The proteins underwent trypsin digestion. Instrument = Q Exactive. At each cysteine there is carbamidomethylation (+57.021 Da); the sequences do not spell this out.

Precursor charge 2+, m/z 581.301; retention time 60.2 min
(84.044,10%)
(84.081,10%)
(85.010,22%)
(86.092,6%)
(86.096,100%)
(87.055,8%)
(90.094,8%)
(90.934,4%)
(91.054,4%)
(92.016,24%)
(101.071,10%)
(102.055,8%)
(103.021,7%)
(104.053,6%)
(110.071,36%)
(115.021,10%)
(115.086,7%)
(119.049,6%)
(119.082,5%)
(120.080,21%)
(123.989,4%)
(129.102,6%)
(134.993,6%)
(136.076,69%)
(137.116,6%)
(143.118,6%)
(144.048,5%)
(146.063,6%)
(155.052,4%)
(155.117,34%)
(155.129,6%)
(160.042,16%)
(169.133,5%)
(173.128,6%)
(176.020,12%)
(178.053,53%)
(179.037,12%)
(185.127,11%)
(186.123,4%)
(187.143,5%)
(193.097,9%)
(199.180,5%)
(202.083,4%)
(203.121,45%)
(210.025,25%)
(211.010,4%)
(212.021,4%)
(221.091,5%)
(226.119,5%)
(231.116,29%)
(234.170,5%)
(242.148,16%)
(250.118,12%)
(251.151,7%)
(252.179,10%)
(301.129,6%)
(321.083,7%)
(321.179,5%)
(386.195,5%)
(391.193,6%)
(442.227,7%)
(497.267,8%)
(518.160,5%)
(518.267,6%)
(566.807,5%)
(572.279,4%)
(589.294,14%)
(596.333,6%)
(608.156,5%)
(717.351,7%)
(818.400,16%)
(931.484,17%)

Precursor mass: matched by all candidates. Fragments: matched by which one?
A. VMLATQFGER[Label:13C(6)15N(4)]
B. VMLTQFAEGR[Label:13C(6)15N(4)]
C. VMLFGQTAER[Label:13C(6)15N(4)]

Chosen: B (VMLTQFAEGR[Label:13C(6)15N(4)]). Matched b and y ions: 5 for A, 8 for B and 4 for C.

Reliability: 99%
Assigned peaks:
ion	m/z
y1 +R[Label:13C(6)15N(4)]	185.127
y2 +G	242.148
y4 +AE	442.227
y5 +F	589.294
y6 +Q	717.351
y7 +T	818.400
y8 +L	931.484
b2 +VM	231.116
a2	203.121
E-H2O immonium	84.044
L/I immonium	86.096
Q immonium	101.071
E immonium	102.055
M immonium	104.053
F immonium	120.080